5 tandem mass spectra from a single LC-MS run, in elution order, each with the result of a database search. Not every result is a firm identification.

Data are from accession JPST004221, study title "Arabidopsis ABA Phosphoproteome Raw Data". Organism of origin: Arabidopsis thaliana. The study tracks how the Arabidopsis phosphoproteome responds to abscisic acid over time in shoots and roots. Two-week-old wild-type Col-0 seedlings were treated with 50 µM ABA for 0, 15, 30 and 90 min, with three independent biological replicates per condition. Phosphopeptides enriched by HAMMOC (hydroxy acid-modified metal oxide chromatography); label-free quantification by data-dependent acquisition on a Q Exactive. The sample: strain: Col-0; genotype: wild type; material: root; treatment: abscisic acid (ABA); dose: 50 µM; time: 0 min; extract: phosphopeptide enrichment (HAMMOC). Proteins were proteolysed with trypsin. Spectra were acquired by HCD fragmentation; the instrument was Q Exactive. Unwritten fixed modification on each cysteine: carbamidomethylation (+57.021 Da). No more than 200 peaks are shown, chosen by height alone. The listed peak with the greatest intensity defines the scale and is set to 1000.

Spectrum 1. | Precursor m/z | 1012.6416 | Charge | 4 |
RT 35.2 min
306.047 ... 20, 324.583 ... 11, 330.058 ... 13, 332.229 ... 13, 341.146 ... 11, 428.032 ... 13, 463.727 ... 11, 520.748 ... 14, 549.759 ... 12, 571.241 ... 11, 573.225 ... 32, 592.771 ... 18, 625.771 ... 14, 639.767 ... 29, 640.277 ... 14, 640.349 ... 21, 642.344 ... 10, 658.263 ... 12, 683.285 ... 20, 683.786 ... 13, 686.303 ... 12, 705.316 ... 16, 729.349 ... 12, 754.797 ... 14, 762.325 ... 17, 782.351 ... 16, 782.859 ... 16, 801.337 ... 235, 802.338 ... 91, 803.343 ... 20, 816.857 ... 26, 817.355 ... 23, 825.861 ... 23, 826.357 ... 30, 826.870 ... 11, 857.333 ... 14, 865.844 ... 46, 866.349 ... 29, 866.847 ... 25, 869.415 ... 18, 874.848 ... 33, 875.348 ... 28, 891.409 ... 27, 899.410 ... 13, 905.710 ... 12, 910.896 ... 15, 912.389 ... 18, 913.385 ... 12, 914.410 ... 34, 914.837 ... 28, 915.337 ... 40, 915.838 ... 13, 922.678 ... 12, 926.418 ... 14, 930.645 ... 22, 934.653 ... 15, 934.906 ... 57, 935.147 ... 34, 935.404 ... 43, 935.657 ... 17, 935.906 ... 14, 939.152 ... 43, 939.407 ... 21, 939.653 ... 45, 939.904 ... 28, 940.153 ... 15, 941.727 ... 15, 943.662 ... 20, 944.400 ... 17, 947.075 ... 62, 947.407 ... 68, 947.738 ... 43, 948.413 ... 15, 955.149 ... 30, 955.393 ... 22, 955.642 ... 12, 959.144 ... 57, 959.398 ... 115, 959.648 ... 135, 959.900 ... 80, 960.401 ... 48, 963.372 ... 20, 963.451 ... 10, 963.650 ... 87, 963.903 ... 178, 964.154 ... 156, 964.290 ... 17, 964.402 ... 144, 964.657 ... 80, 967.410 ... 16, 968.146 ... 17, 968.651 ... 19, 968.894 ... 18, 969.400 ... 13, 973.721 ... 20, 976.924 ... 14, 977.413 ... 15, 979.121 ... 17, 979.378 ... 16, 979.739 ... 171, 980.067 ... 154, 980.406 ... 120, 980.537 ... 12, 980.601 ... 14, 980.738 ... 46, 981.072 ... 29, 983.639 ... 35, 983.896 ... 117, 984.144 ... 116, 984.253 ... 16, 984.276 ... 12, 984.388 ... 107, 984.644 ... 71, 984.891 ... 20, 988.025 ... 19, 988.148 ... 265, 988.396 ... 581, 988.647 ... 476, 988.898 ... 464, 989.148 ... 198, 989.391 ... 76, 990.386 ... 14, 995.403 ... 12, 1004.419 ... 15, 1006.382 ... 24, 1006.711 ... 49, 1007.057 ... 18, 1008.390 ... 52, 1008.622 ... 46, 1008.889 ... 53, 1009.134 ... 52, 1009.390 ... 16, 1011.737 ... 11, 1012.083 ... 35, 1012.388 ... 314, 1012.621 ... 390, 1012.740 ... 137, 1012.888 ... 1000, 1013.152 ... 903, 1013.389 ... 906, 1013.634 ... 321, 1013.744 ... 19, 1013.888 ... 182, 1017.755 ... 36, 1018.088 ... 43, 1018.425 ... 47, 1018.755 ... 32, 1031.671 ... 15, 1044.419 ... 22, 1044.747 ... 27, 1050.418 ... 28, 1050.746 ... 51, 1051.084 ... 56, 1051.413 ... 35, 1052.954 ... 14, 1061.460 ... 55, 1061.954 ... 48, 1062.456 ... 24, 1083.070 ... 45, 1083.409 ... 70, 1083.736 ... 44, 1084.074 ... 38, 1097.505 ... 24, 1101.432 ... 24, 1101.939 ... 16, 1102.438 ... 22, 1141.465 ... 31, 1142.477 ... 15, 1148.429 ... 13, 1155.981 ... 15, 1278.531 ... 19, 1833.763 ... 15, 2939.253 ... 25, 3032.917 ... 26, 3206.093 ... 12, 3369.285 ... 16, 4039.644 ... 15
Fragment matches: 640.349: y5+ | 869.415: y8+ +GGD | 463.727: y9++ +G | 520.748: y11++ +GG | 1097.505: y12+ +G | 592.771: y13++ +S | 874.848: y19++ | 1083.070: y32+++ | 573.225: b5+ | 686.303: b6+ +I | 801.337: b7+ +D | 1141.465: b10+ +PNE | 571.241: b10++ | 1278.531: b11+ +H | 639.767: b11++ | 683.285: b12++ +S | 762.325: b14++ +SA | 912.389: b17++ +GKD | 705.316: y16-H2O++ | 825.861: y19-H3PO4++ | 865.844: y19-H2O++ | 995.403: b9-NH3+ | 967.410: b18-H2O++ | 1101.432: b20-H3PO4++ | 988.148: parent-H3PO4++++ | 1008.390: parent-NH3++++ | 341.146: internal-PNE | 683.786: b12++ isotope | 802.338: b7+ isotope | 803.343: b7+ 2nd isotope | 826.357: y19-H3PO4++ isotope | 866.349: y19-H2O++ isotope | 866.847: y19-H2O++ 2nd isotope | 875.348: y19++ isotope | 988.396: parent-H3PO4++++ isotope | 988.647: parent-H3PO4++++ 2nd isotope | 988.898: parent-H3PO4++++ 3rd isotope | 1083.409: y32+++ isotope | 1083.736: y32+++ 2nd isotope | 1084.074: y32+++ 3rd isotope | 1101.939: b20-H3PO4++ isotope | 1102.438: b20-H3PO4++ 2nd isotope | 1142.477: b10+ isotope
Peptide: DRDADIDPNEHSSAGKDQS[+79.9663]T[+79.9663]PGS[+79.9663]GGESGGGGGGDNHITR [very low, 25%]; DRDADIDPNEHSS[+79.9663]AGKDQST[+79.9663]PGS[+79.9663]GGESGGGGGGDNHITR [very low, 15%]; DRDADIDPNEHSSAGKDQST[+79.9663]PGS[+79.9663]GGES[+79.9663]GGGGGGDNHITR [very low, 10%]; DRDADIDPNEHSS[+79.9663]AGKDQS[+79.9663]TPGS[+79.9663]GGESGGGGGGDNHITR [very low, 5%]
Too few site-determining ions to place the modification firmly.

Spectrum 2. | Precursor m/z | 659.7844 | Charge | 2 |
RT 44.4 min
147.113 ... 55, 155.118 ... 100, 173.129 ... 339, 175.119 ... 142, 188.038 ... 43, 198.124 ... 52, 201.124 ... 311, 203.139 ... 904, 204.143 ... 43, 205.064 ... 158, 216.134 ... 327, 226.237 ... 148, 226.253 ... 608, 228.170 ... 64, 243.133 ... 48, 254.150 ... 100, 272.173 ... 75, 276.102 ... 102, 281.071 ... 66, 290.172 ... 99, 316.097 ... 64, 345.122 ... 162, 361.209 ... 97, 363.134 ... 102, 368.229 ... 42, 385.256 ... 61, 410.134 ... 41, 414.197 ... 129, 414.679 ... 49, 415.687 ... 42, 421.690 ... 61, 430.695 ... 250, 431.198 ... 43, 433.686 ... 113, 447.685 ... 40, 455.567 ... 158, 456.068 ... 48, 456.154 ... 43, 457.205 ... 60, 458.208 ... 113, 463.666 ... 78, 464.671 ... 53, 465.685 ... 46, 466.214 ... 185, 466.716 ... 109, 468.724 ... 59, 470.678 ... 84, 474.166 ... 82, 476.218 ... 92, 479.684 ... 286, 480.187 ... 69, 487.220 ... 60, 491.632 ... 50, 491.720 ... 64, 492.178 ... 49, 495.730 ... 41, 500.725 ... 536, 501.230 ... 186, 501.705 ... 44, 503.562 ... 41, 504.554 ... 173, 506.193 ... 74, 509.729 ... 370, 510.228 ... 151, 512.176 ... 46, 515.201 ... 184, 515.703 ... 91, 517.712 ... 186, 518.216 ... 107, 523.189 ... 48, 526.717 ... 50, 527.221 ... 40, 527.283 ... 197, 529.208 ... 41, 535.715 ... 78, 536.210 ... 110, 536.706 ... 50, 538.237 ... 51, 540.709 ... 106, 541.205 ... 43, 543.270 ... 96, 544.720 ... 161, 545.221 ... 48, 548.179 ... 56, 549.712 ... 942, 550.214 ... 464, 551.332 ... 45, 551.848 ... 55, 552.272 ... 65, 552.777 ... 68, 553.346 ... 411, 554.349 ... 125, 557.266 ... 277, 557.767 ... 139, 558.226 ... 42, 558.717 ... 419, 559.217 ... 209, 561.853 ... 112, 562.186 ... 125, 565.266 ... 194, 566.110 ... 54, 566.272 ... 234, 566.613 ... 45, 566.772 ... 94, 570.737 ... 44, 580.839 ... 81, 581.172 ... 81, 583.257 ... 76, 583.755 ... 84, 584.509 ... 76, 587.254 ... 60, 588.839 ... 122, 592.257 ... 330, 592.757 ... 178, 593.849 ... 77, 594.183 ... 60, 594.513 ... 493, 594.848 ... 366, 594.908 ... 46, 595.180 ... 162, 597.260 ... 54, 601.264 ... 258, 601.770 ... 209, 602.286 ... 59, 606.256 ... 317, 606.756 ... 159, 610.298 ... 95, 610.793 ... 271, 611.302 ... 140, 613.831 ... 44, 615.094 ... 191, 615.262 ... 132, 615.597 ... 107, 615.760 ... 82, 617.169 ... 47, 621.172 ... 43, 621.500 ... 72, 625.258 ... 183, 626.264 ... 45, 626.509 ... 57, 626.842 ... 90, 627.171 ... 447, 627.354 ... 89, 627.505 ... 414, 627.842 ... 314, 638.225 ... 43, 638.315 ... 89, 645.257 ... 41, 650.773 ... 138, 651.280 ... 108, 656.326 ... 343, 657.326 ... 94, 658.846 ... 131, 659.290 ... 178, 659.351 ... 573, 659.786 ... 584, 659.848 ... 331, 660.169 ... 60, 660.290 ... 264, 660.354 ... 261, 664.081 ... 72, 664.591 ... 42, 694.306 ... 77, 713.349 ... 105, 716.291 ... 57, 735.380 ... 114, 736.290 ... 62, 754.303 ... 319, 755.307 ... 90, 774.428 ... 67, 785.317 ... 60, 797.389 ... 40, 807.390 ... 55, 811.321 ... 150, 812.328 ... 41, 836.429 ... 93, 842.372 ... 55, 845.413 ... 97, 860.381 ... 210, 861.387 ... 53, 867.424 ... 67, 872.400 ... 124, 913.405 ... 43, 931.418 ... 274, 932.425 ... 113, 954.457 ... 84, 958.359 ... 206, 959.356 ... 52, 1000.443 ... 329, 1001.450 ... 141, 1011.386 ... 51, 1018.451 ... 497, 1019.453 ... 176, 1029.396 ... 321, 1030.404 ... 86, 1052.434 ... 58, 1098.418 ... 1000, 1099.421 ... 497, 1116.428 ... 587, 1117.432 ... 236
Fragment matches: 203.139: y2+ +IA | 290.172: y3+ +S | 361.209: y4+ +A | 565.266: y6+ +GM[+15.9949] | 694.306: y7+ +E | 807.390: y8+ +L | 216.134: b2+ +SK | 512.176: b4+ +S[+79.9663]E | 625.258: b5+ +L | 754.303: b6+ +E | 811.321: b7+ +G | 958.359: b8+ +M[+15.9949] | 479.684: b8++ | 1029.396: b9+ +A | 515.201: b9++ | 1116.428: b10+ +S | 558.717: b10++ | 615.262: b11++ +I | 198.124: b2-H2O+ | 414.197: b4-H3PO4+ | 527.283: b5-H3PO4+ | 656.326: b6-H3PO4+ | 736.290: b6-H2O+ | 713.349: b7-H3PO4+ | 860.381: b8-H3PO4+ | 430.695: b8-H3PO4++ | 470.678: b8-H2O++ | 931.418: b9-H3PO4+ | 1011.386: b9-H2O+ | 466.214: b9-H3PO4++ | 506.193: b9-H2O++ | 1018.451: b10-H3PO4+ | 1052.434: b10-CH4SO+ | 1098.418: b10-H2O+ | 509.729: b10-H3PO4++ | 549.712: b10-H2O++ | 566.272: b11-H3PO4++ | 606.256: b11-H2O++ | 610.793: parent-H3PO4++ | 650.773: parent-H2O++ | 659.786: parent++ | 173.129: internal-SI-CO | 201.124: internal-SI | 205.064: internal-GM[+15.9949] | 243.133: internal-EL | 276.102: internal-GM[+15.9949]A | 363.134: internal-GM[+15.9949]AS | 410.134: internal-S[+79.9663]EL | 204.143: y2+ isotope | 431.198: b8-H3PO4++ isotope | 466.716: b9-H3PO4++ isotope | 480.187: b8++ isotope | 510.228: b10-H3PO4++ isotope | 515.703: b9++ isotope | 550.214: b10-H2O++ isotope | 559.217: b10++ isotope | 566.772: b11-H3PO4++ isotope | 606.756: b11-H2O++ isotope | 615.760: b11++ isotope | 626.264: b5+ isotope | 651.280: parent-H2O++ isotope | 657.326: b6-H3PO4+ isotope | 660.290: parent++ isotope | 755.307: b6+ isotope | 812.328: b7+ isotope | 861.387: b8-H3PO4+ isotope | 932.425: b9-H3PO4+ isotope | 959.356: b8+ isotope | 1019.453: b10-H3PO4+ isotope | 1030.404: b9+ isotope | 1099.421: b10-H2O+ isotope | 1117.432: b10+ isotope
Peptide: SKS[+79.9663]ELEGM[+15.9949]ASIA [high, 95%]

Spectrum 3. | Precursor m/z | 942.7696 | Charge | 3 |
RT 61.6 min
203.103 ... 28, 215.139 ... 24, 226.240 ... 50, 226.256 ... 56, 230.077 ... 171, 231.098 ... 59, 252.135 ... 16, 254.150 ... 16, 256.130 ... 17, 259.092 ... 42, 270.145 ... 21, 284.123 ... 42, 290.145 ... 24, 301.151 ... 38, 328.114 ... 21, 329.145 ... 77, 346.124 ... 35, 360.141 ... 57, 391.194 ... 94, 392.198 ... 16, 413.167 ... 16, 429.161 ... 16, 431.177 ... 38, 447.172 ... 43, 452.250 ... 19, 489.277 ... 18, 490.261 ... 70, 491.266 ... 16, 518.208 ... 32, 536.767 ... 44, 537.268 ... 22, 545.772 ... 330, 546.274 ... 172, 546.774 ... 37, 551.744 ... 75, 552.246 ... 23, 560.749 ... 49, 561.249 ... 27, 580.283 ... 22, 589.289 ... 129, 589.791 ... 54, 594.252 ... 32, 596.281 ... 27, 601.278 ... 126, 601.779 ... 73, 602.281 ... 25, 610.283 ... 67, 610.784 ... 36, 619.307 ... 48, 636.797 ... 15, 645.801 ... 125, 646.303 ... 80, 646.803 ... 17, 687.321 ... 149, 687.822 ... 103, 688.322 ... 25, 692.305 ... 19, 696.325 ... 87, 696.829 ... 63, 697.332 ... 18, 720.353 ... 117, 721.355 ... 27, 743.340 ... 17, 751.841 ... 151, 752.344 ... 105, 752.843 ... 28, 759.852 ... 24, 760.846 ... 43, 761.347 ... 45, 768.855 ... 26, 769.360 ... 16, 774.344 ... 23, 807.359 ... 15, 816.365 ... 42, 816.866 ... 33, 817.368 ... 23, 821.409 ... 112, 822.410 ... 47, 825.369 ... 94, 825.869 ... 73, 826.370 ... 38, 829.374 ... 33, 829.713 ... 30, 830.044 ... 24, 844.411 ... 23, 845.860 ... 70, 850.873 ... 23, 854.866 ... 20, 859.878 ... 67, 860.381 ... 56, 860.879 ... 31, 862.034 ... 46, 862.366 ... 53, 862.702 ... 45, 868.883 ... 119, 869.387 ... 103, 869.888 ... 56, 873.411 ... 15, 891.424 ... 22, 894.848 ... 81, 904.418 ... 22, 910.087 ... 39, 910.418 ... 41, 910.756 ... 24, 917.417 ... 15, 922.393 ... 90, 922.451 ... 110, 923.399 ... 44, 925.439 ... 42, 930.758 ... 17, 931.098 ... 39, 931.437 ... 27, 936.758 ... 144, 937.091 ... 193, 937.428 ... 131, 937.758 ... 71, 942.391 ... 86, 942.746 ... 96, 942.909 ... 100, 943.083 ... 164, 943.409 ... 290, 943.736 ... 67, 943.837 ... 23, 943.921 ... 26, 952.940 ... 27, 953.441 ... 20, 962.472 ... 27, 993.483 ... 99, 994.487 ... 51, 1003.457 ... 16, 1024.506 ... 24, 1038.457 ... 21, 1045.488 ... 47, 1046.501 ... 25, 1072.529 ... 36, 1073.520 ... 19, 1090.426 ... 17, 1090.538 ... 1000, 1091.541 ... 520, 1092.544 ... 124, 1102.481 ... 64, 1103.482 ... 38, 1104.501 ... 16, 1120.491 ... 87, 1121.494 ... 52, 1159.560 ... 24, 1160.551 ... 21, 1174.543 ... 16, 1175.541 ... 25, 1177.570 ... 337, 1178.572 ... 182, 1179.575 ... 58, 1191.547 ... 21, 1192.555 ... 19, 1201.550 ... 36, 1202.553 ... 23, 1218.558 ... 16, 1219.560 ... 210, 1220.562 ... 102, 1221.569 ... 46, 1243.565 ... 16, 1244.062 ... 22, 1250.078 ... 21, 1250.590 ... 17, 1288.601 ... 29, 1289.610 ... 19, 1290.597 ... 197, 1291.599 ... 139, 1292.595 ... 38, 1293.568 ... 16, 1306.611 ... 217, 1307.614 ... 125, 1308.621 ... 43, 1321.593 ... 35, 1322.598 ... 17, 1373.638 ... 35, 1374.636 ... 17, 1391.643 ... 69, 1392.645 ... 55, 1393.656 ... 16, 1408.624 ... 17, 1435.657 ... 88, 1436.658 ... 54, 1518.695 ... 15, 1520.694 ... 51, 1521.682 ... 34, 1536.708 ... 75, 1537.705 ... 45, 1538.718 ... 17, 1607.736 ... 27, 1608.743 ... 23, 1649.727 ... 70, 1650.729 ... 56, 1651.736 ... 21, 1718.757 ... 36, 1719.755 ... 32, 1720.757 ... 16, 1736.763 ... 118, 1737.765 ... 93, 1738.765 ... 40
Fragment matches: 290.145: y2+ +DR | 391.194: y3+ +T | 490.261: y4+ +V | 619.307: y5+ +E | 720.353: y6+ +T | 922.451: y8+ +TT | 993.483: y9+ +A | 1090.538: y10+ +P | 545.772: y10++ | 1177.570: y11+ +S | 589.289: y11++ | 1306.611: y12+ +E | 1435.657: y13+ +E | 1536.708: y14+ +T | 768.855: y14++ | 1607.736: y15+ +A | 230.077: b2+ +N[+0.9840]N | 329.145: b3+ +V | 692.305: b6+ +PEH | 922.393: b8+ +ET | 1120.491: b10+ +PT | 560.749: b10++ | 1219.560: b11+ +V | 610.283: b11++ | 1290.597: b12+ +A | 645.801: b12++ | 1391.643: b13+ +T | 696.325: b13++ | 1520.694: b14+ +E | 760.846: b14++ | 1649.727: b15+ +E | 825.369: b15++ | 1736.763: b16+ +S | 868.883: b16++ | 917.417: b17++ +P | 1003.457: b19++ +AT | 1104.501: b21++ +TT | 1218.558: b23++ +EV | 1072.529: y10-H2O+ | 536.767: y10-H2O++ | 1159.560: y11-H2O+ | 580.283: y11-H2O++ | 1288.601: y12-H2O+ | 1518.695: y14-H2O+ | 759.852: y14-H2O++ | 1102.481: b10-H2O+ | 551.744: b10-H2O++ | 1201.550: b11-H2O+ | 601.278: b11-H2O++ | 636.797: b12-H2O++ | 1373.638: b13-H2O+ | 687.321: b13-H2O++ | 751.841: b14-H2O++ | 816.365: b15-H2O++ | 1718.757: b16-H2O+ | 859.878: b16-H2O++ | 301.151: a3+ | 936.758: parent-H2O+++ | 203.103: internal-TT | 231.098: internal-ET | 252.135: internal-PAT-H2O | 256.130: internal-SPA | 259.092: internal-EE | 270.145: internal-PAT | 328.114: internal-EES-H2O | 346.124: internal-EES | 360.141: internal-TEE | 431.177: internal-ATEE | 447.172: internal-TEES | 594.252: internal-PEHET | 392.198: y3+ isotope | 491.266: y4+ isotope | 537.268: y10-H2O++ isotope | 546.274: y10++ isotope | 546.774: y10++ 2nd isotope | 552.246: b10-H2O++ isotope | 561.249: b10++ isotope | 589.791: y11++ isotope | 601.779: b11-H2O++ isotope | 602.281: b11-H2O++ 2nd isotope | 610.784: b11++ isotope | 646.303: b12++ isotope | 646.803: b12++ 2nd isotope | 687.822: b13-H2O++ isotope | 688.322: b13-H2O++ 2nd isotope | 696.829: b13++ isotope | 697.332: b13++ 2nd isotope | 721.355: y6+ isotope | 752.344: b14-H2O++ isotope | 752.843: b14-H2O++ 2nd isotope | 761.347: b14++ isotope | 769.360: y14++ isotope | 816.866: b15-H2O++ isotope | 817.368: b15-H2O++ 2nd isotope | 825.869: b15++ isotope | 826.370: b15++ 2nd isotope | 860.381: b16-H2O++ isotope | 860.879: b16-H2O++ 2nd isotope | 869.387: b16++ isotope | 869.888: b16++ 2nd isotope | 923.399: b8+ isotope | 937.091: parent-H2O+++ isotope | 937.428: parent-H2O+++ 2nd isotope | 937.758: parent-H2O+++ 3rd isotope | 994.487: y9+ isotope | 1091.541: y10+ isotope | 1092.544: y10+ 2nd isotope | 1103.482: b10-H2O+ isotope | 1121.494: b10+ isotope | 1178.572: y11+ isotope | 1179.575: y11+ 2nd isotope | 1202.553: b11-H2O+ isotope | 1220.562: b11+ isotope | 1221.569: b11+ 2nd isotope | 1289.610: y12-H2O+ isotope | 1291.599: b12+ isotope | 1292.595: b12+ 2nd isotope | 1307.614: y12+ isotope | 1308.621: y12+ 2nd isotope | 1374.636: b13-H2O+ isotope | 1392.645: b13+ isotope | 1393.656: b13+ 2nd isotope | 1436.658: y13+ isotope | 1537.705: y14+ isotope | 1538.718: y14+ 2nd isotope | 1608.743: y15+ isotope | 1650.729: b15+ isotope | 1651.736: b15+ 2nd isotope | 1719.755: b16-H2O+ isotope | 1720.757: b16-H2O+ 2nd isotope | 1737.765: b16+ isotope | 1738.765: b16+ 2nd isotope
Peptide: N[+0.9840]NVPEHETPTVATEESPATTTEVTDR [moderate, 70%]; NN[+0.9840]VPEHETPTVATEESPATTTEVTDR [very low, 30%]
Too few site-determining ions to place the modification firmly.

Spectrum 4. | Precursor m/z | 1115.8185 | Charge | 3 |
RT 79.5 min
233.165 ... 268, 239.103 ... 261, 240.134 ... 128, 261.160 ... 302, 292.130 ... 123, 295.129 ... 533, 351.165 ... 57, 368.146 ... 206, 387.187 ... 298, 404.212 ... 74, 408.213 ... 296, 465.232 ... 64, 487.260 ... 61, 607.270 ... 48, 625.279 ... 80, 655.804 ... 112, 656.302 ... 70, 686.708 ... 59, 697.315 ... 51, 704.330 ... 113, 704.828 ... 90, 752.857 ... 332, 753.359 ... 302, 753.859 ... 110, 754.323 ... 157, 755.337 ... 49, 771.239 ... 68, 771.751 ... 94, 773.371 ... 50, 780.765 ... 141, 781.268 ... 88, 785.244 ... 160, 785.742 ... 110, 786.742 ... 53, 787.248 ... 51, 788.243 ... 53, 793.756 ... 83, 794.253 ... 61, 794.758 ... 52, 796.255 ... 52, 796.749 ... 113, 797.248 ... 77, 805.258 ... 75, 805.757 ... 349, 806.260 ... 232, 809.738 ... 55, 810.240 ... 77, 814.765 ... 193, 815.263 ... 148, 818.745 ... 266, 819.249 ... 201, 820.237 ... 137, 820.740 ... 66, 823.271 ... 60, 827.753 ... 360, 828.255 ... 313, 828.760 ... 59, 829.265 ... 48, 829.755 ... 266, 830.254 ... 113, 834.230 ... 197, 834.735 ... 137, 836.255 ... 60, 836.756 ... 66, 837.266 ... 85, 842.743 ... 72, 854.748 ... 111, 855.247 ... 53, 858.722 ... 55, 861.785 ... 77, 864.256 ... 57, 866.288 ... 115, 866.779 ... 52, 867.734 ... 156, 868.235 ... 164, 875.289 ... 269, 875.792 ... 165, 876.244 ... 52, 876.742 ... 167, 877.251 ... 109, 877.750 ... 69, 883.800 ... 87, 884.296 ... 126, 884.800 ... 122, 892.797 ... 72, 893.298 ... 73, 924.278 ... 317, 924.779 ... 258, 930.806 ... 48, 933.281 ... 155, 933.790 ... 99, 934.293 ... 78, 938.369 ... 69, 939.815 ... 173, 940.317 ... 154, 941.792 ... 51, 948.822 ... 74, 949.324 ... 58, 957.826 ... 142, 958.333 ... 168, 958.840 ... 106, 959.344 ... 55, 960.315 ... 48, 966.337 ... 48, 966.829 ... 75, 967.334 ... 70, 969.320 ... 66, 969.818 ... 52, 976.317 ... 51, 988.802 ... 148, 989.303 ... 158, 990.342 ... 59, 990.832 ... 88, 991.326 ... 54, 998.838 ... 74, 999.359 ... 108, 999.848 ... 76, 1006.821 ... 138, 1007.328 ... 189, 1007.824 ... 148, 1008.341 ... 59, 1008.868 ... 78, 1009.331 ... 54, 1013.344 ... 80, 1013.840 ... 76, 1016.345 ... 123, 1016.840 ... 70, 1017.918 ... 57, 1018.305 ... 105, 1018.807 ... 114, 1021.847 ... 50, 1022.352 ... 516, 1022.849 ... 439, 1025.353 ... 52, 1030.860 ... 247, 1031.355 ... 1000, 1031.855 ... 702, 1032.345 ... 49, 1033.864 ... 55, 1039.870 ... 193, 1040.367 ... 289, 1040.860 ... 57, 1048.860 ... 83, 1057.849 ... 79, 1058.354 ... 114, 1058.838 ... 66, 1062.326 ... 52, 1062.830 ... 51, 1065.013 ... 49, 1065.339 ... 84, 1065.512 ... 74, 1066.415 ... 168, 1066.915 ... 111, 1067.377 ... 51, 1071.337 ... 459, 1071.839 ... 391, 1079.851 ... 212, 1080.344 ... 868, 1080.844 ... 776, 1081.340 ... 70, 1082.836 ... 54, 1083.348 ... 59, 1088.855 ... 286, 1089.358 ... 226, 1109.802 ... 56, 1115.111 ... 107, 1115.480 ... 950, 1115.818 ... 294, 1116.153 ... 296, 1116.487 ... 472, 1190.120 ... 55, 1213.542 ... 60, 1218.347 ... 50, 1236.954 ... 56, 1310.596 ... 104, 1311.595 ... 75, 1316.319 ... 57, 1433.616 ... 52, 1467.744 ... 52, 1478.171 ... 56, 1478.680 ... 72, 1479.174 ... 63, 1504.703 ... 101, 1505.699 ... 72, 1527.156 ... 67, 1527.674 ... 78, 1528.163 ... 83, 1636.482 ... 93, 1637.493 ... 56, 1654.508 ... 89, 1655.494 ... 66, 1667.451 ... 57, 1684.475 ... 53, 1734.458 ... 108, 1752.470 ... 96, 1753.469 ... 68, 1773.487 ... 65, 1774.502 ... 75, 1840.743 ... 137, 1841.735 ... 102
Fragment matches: 487.260: y4+ | 1213.542: y10+ | 607.270: y10++ | 1310.596: y11+ +P | 655.804: y11++ | 704.330: y12++ +P | 1504.703: y13+ +P | 752.857: y13++ | 1065.013: y18++ | 1527.156: y26++ | 292.130: b2+ +YQ | 1840.743: b15+ | 1017.918: b17++ +PP | 1478.171: y26-H3PO4++ | 351.165: a3+ | 1082.836: parent-H3PO4+++ | 1109.802: parent-NH3+++ | 1115.480: parent+++ | 656.302: y11++ isotope | 704.828: y12++ isotope | 753.359: y13++ isotope | 753.859: y13++ 2nd isotope | 1065.512: y18++ isotope | 1115.818: parent+++ isotope | 1116.153: parent+++ 2nd isotope | 1116.487: parent+++ 3rd isotope | 1311.595: y11+ isotope | 1478.680: y26-H3PO4++ isotope | 1479.174: y26-H3PO4++ 2nd isotope | 1505.699: y13+ isotope | 1841.735: b15+ isotope
Peptide: YQSTYEGYGS[+79.9663]PIREEPPPPYSYSEPQSR selected as M+1 [very low, 30%]; YQSTY[+79.9663]EGYGSPIREEPPPPYSYSEPQSR selected as M+1 [very low, 10%]; YQS[+79.9663]TYEGYGSPIREEPPPPYSYSEPQSR selected as M+1 [very low, 10%]
Too few site-determining ions to place the modification firmly.

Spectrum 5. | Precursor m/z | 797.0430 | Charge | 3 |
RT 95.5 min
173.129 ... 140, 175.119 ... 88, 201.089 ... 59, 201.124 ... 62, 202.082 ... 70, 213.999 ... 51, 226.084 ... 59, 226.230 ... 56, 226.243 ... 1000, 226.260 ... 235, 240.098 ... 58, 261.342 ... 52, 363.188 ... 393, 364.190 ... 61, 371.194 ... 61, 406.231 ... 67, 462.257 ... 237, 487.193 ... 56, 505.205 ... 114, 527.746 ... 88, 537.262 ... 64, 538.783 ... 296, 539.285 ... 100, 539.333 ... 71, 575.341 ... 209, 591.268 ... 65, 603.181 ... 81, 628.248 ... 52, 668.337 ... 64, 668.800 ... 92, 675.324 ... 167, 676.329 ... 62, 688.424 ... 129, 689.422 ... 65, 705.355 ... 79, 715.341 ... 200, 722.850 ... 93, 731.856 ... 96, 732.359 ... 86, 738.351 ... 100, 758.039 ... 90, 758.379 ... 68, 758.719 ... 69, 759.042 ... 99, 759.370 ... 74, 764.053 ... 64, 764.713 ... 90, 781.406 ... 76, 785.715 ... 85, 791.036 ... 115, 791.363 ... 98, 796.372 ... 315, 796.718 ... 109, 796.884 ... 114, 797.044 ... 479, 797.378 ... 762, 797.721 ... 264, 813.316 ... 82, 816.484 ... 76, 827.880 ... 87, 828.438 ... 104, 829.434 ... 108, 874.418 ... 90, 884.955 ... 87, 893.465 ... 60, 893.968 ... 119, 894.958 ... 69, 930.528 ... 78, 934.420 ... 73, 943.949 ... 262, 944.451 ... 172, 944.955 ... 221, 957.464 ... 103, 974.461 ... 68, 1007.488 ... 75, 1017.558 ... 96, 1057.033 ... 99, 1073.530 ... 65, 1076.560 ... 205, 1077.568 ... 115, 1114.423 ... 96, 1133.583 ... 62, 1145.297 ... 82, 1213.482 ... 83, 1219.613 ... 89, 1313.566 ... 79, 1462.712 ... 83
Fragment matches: 363.188: y3+ +SEK | 462.257: y4+ +V | 575.341: y5+ +I | 688.424: y6+ +I | 816.484: y7+ +Q | 930.528: y8+ +N | 1017.558: y9+ +S | 1219.613: y11+ +SD | 1462.712: y13+ +EN | 731.856: y13++ | 893.465: y16++ +PLI | 603.181: b5+ | 813.316: b7+ +PL | 722.850: y13-H2O++ | 884.955: y16-NH3++ | 505.205: b5-H3PO4+ | 715.341: b7-H3PO4+ | 957.464: b9-H3PO4+ | 764.053: parent-H3PO4+++ | 791.036: parent-NH3+++ | 364.190: y3+ isotope | 689.422: y6+ isotope | 732.359: y13++ isotope | 893.968: y16++ isotope
Peptide: SFSNS[+79.9663]PLIENSDSNQIIVSEK selected as M+1 [low, 45%]; S[+79.9663]FSNSPLIENSDSNQIIVSEK selected as M+1 [very low, 30%]; SFS[+79.9663]NSPLIENSDSNQIIVSEK selected as M+1 [very low, 20%]
Too few site-determining ions to place the modification firmly.